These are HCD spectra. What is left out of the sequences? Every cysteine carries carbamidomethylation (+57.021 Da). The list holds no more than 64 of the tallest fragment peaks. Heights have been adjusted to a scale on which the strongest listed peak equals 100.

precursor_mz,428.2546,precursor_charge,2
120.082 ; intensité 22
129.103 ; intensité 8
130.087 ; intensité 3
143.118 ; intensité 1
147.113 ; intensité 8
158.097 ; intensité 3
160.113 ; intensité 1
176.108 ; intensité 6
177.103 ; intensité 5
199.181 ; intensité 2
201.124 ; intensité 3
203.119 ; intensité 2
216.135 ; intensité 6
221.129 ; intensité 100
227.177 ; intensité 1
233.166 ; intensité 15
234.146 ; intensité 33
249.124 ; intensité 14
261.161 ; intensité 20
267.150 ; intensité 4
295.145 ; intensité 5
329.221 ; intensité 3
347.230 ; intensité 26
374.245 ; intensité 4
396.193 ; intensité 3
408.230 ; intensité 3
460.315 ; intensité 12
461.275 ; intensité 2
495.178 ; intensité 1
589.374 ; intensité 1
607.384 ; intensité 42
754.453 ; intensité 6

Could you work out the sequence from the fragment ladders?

Precursor neutral mass is 854.495 Da (m/z 428.2546, charge state 2+).

y series, C-terminal residue first, counted from water plus a proton (19.018):
y1 147.113: +128.095 = K
y2 234.146: +87.033 = S
y3 347.230: +113.084 = L/I
y4 460.315: +113.085 = L/I
y5 607.384: +147.069 = F
y6 754.453: +147.069 = F
The gap from the last y ion to the whole peptide (MH+) is 101.05, which corresponds to T

b series read N-terminus first; origin at a proton (1.007):
b2 249.124: +248.117 = maybe F + T; order not shown
b3 396.193: +147.069 = F

Answer: the peptide is TFFIISK, with calculated mass 854.490 Da. Telling L from I takes more than these masses.

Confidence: almost certain, 99%
Interpreted peaks: 147.11 -> y1 | 234.15 -> y2 | 347.23 -> y3 | 460.32 -> y4 | 607.38 -> y5 | 754.45 -> y6 | 249.12 -> b2 | 396.19 -> b3 | 129.10 -> y1-H2O | 130.09 -> y1-NH3 | 216.14 -> y2-H2O | 329.22 -> y3-H2O | 589.37 -> y5-H2O | 221.13 -> a2 | 199.18 -> internal-II-CO | 201.12 -> internal-IS | 227.18 -> internal-II | 233.17 -> internal-FI-CO | 261.16 -> internal-FI | 267.15 -> internal-FF-CO | 295.15 -> internal-FF | 374.25 -> internal-FII | 408.23 -> internal-FFI | 461.28 -> internal-FIIS | 120.08 -> F immonium